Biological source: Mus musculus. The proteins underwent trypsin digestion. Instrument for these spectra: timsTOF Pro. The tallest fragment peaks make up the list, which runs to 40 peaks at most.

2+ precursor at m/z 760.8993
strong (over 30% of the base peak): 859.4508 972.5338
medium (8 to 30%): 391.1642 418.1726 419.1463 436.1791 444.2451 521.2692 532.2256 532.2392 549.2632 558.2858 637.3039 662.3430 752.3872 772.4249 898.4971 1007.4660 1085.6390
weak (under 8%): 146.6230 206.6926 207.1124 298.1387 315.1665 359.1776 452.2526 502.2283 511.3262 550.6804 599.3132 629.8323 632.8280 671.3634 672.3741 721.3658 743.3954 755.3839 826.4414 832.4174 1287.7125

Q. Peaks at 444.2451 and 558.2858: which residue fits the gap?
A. Subtraction gives 114.0407, which matches the residue mass of asparagine (N) (114.0429).

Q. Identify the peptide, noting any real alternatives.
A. SFSNIISTLNPEAK
Confidence: very high

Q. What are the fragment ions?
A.
m/z 859.4508: y8+
m/z 972.5338: y9+
m/z 549.2632: b5+
m/z 521.2692: a5+
m/z 772.4249: y7+
m/z 444.2451: y4+
m/z 558.2858: y5+
m/z 662.3430: b6+
m/z 532.2392: b5-NH3+
m/z 436.1791: b4+
m/z 1085.6390: y10+
m/z 752.3872: precursor-NH3++
m/z 418.1726: b4-H2O+
m/z 207.1124: a2+
m/z 832.4174: b8-H2O+
m/z 298.1387: PEA internal
m/z 315.1665: SNI internal
m/z 671.3634: y6+
m/z 755.3839: y7-NH3+

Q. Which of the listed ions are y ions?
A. y4, y5, y6, y7, y8, y9 and y10.

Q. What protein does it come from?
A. Glutaminyl-peptide cyclotransferase (Qpct, Q9CYK2), residues 120 to 133.

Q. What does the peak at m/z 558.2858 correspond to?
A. The annotation at m/z 558.2858 is y5+, which stands for the last 5 residues (NPEAK), charge 1+.